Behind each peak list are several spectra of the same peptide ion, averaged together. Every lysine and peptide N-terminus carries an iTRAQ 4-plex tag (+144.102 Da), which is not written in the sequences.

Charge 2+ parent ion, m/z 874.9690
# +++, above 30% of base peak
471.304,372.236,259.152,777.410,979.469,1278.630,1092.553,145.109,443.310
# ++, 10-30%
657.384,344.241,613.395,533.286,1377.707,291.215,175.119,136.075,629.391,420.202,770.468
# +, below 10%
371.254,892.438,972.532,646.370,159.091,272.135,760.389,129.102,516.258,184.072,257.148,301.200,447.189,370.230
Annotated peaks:
y1 +R 175.119
y3 +MN 420.202
y4 +L 533.286
y5 +I 646.370
y6 +M 777.410
y7 +D 892.438
y8 +S 979.469
y9 +I 1092.553
y10 +W 1278.630
y11 +V 1377.707
b1 +N 259.152
b2 +I 372.236
b3 +V 471.304
b4 +W 657.384
b5 +I 770.468
b7 +SD 972.532
y2-NH3 272.135
y4-NH3 516.258
y6-NH3 760.389
a2 344.241
a3 443.310
a4 629.391
internal ISDM 447.189
immonium W 159.091
intact tag 145.109
Putative peptide: NIVWISDMILMNR (very high, 99%)
PTMs: only the fixed ones
Bond coverage: 11 of 12

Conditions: The sample was obtained from Plasmodium falciparum. Peptides were fragmented with HCD.